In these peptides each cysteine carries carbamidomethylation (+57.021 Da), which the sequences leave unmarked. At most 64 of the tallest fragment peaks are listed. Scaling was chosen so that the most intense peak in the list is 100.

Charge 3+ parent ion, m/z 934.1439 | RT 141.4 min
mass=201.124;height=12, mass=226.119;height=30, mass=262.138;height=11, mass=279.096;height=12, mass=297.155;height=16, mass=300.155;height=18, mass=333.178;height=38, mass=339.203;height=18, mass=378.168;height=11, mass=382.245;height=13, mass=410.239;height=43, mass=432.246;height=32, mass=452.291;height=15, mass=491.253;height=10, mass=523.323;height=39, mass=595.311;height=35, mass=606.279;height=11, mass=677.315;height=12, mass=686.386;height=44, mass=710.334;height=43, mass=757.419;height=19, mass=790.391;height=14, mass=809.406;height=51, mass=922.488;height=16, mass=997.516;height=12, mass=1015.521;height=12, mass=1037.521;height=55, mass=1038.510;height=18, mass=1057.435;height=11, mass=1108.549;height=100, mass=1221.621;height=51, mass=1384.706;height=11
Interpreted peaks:
y2 +DK: 262.138
y3 +A: 333.178
y4 +V: 432.246
y5 +Y: 595.311
y6 +D: 710.334
y7 +V: 809.406
y8 +L: 922.488
y9 +D: 1037.521
y10 +A: 1108.549
y11 +L: 1221.621
y12 +Y: 1384.706
b3 +APQ: 297.155
b4 +I: 410.239
b5 +L: 523.323
b6 +Y: 686.386
b7 +A: 757.419
b10 +GNS: 1015.521
b10-18: 997.516
a4: 382.245
int SI: 201.124
int PQ: 226.119
int DY: 279.096
int LAD: 300.155
int PQI: 339.203
int VDY: 378.168
int LVDY: 491.253
Ranked matches:
  APQILYAGNSISSNYLADLVDYVADK: 0.99
Mods: none | Formula: C126H194N30O42 | Theoretical neutral mass: 2799.3967 Da | Share of listed intensity explained: 90% | Bond coverage: 17 of 25 | Organism: Streptococcus mutans | Neutral mass: 2799.410 Da | Order not shown by the fragments: A1-Q3, G8-S10, I11-N14, D25-K26

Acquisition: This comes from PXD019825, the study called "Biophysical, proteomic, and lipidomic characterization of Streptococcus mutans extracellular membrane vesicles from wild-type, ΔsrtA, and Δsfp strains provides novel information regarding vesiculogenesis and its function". This one is from Streptococcus mutans serotype C. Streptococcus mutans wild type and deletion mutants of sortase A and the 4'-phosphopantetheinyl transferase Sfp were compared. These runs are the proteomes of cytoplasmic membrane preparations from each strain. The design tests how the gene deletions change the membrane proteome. Sample details: material: cytoplasmic membrane; medium: Terleckyj defined medium; genotype: srtA deletion. The protease here was trypsin. MS/MS acquired on Q Exactive HF.